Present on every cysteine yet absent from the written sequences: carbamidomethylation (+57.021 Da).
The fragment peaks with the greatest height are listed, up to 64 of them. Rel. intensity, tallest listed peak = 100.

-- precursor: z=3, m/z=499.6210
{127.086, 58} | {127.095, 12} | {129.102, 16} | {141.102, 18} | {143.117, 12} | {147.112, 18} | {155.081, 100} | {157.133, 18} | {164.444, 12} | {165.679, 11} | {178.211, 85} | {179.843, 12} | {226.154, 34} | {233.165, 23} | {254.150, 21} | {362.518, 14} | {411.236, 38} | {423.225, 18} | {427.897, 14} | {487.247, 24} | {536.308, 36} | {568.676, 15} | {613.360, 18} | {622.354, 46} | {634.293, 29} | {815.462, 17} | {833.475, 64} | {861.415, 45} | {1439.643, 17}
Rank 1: GPVPAK(gg)PTVLFEK
How sure: near certain, 99%
Modifications: a diglycine remnant of ubiquitin on K6
Share of listed intensity explained: 55%
Backbone bonds with an ion: 6 of 12
Protein: Microtubule-associated protein 1S (MAP1S, Q66K74)
Position in protein: 375-387
Observed mass: 1495.841 Da
Peak assignments:
m/z 127.086: a2
m/z 129.102: y1-H2O
m/z 147.112: y1
m/z 155.081: b2
m/z 226.154: a3
m/z 254.150: b3
m/z 411.236: internal-PAK(gg)
m/z 423.225: y3
m/z 536.308: y4
m/z 622.354: y10++
m/z 815.462: y7-H2O
m/z 833.475: y7

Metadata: The sample analysed here came from Homo sapiens. Sample conditions: strain: HEK293T; material: cells; genotype: mysterin RING finger and RZ finger mutant (H4014N/H4509A) overexpression; extract: K-ε-GG ubiquitin remnant peptide enrichment. For digestion, trypsin was used. Precursors were fragmented using HCD; instrument: Orbitrap Fusion Lumos.